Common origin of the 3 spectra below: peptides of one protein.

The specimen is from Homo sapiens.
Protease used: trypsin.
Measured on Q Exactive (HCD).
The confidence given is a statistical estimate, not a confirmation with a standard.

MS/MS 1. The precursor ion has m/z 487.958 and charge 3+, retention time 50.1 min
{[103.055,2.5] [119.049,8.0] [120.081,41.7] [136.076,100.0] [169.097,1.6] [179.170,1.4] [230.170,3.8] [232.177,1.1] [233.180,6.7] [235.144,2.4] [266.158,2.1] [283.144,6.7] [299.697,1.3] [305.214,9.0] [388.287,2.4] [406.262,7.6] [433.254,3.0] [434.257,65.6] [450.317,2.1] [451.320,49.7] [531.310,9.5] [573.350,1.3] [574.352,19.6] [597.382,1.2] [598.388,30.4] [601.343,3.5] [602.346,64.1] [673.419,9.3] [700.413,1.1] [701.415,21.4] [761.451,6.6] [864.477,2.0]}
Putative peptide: [TMTpro]-EPAVYFK[TMTpro], probability 0.99
Peak assignments:
ion	m/z
immonium Y	136.076
b1	434.257
b3	602.346
y1	451.320
immonium F	120.081
y2	598.388
b4	701.415
a3	574.352
b2	531.310
a4	673.419
whole tag	305.214
a1	406.262
y3	761.451
b5	864.477
internal-PA	169.097
y2(2+)	299.697

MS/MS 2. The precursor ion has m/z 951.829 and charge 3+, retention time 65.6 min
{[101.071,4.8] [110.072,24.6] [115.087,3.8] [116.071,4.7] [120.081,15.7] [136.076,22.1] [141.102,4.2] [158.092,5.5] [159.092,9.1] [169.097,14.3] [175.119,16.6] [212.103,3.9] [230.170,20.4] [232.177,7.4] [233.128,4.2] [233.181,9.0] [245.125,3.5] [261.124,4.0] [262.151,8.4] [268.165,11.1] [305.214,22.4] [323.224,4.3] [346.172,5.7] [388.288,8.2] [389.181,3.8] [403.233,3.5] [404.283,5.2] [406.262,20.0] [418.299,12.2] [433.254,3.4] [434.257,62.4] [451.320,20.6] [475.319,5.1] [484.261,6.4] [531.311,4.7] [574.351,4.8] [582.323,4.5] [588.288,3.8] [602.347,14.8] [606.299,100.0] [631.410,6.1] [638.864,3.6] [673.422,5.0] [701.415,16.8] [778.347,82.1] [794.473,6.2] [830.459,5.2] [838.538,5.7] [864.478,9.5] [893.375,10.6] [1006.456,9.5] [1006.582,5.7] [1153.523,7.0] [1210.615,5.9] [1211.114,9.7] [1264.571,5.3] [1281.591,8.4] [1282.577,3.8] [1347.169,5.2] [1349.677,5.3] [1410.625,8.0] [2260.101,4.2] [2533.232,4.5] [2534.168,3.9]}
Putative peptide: [TMTpro]-EPAVYFK[TMTpro]EQFLDGDGWTSR, probability 0.99
Peak assignments:
ion	m/z
y5	606.299
y7	778.347
b1	434.257
whole tag	305.214
immonium Y	136.076
a1	406.262
b4	701.415
y1	175.119
immonium F	120.081
b3	602.347
internal-PA	169.097
internal-PAV	268.165
y8	893.375
y18(2+)+i	1211.114
b5	864.478
y9	1006.456
immonium W	159.092
y11	1281.591
y2	262.151
y12	1410.625
y10	1153.523
y18(2+)	1210.615
y3-NH3	346.172
y1-NH3	158.092
a4	673.422
immonium Q	101.071
a3	574.351
b2	531.311
internal-PA-CO	141.102
y5-H2O	588.288
y2-NH3	245.125

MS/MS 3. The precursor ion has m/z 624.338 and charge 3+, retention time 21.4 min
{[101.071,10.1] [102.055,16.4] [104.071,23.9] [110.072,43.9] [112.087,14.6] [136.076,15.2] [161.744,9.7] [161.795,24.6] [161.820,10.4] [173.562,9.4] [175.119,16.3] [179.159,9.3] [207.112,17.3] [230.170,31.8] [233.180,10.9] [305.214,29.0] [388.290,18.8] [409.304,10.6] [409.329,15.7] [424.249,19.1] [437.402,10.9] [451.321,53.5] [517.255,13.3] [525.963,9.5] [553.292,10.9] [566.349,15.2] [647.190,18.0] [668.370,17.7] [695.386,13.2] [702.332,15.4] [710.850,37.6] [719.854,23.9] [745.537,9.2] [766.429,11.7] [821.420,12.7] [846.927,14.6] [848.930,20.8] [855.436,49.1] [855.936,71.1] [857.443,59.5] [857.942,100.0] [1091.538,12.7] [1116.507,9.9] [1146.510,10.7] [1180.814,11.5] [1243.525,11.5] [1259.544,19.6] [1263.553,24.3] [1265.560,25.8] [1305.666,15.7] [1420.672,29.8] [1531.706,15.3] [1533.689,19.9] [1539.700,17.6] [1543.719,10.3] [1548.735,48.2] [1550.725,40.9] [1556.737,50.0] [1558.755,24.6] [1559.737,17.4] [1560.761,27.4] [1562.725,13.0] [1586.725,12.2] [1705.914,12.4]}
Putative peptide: RK[TMTpro]EEEEAEDK[TMTpro], probability 0.99
Peak assignments:
ion	m/z
y9(2+)	857.942
y1	451.321
b9(2+)	710.850
b9	1420.672
whole tag	305.214
y8-NH3	1265.560
b4(2+)	424.249
immonium E	102.055
b8	1305.666
b9-NH3(2+)	702.332
y2	566.349
immonium R-NH3	112.087
y3	695.386
y4	766.429
b6(2+)	553.292

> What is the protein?
Calreticulin (CALR, P27797).

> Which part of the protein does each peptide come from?
EPAVYFK (18-24), EPAVYFKEQFLDGDGWTSR (18-36), RKEEEEAEDK (376-385).

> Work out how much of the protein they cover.
7%, that is 29 of 417 residues.